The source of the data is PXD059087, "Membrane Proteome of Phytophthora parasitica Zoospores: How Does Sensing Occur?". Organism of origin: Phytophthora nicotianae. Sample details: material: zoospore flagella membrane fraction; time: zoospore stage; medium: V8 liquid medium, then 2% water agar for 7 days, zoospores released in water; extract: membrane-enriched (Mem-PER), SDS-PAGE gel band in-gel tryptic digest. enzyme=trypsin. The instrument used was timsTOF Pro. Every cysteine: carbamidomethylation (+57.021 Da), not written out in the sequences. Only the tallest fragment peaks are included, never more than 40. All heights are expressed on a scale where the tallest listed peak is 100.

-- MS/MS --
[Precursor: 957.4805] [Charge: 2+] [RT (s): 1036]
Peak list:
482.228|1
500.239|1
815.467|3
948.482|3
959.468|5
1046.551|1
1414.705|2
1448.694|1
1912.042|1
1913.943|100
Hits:
- PAETTPAEATPEVAATETK - 60%
- none of these - 40%
Measured neutral mass: 1912.946 Da
Peak annotations: y10 = 1046.55, y14 = 1414.71, b5 = 500.24, b5-H2O = 482.23, precursor-H2O++ = 948.48, precursor = 1913.94